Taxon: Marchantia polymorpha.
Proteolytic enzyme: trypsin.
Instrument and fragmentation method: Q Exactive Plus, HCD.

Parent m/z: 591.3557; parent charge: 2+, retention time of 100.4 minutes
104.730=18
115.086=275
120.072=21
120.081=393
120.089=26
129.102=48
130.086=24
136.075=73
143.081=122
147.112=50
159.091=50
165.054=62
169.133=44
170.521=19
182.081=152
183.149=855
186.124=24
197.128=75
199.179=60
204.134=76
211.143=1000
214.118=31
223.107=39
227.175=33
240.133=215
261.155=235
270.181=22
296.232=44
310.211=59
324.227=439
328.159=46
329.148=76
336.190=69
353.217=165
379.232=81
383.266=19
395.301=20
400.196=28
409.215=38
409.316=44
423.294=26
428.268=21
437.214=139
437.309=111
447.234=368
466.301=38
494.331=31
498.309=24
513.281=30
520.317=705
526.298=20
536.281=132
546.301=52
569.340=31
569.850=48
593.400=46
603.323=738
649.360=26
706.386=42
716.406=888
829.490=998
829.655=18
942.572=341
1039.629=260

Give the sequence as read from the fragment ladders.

For the precursor at m/z 591.3557 in charge state 2+, the neutral mass is 1180.697 Da.

y ladder, starting at 19.018 for water plus a proton, read from the C-terminus:
y1 147.112: +128.094 = K
y2 204.134: +57.022 = G
y3 261.155: +57.021 = G
y4 447.234: +186.079 = W
y5 546.301: +99.067 = V
y6 603.323: +57.022 = G
y7 716.406: +113.083 = L/I
y8 829.490: +113.084 = L/I
y9 942.572: +113.082 = L/I
y10 1039.629: +97.057 = P
Whole peptide (MH+) minus the last y ion: 142.08 = tentatively A + A

b series, N-terminal end first, starting from the mass of a proton (1.007):
b ion 143.081: +142.074 = tentatively A + A
b ion 240.133: +97.052 = P
b ion 353.217: +113.084 = L/I
b ion 466.301: +113.084 = L/I

Together the steps give [gap 142.074]PLLLGVWGGK, with each open stretch written as its mass. I and L are not distinguished.

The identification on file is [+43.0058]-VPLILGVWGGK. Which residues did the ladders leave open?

142.074 = [+43.0058]-V (calculated 142.074)
Peptide mass: 1180.697 Da (calculated).

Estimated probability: 85%
Fragment assignments:
  115.086 a1
  129.102 y1-H2O
  130.086 y1-NH3
  143.081 b1
  147.112 y1
  159.091 immonium W
  183.149 int(PL-CO)
  186.124 y2-H2O
  199.179 int(LI-CO)
  204.134 y2
  211.143 int(PL)
  227.175 int(LI)
  240.133 b2
  261.155 y3
  270.181 int(LGV)
  324.227 int(PLI)
  353.217 b3
  383.266 int(ILGV)
  400.196 int(GVWG)
  437.309 int(PLIL)
  447.234 y4
  466.301 b4
  494.331 int(PLILG)
  520.317 y10++
  546.301 y5
  593.400 int(PLILGV)
  603.323 y6
  716.406 y7
  829.490 y8
  942.572 y9
  1039.629 y10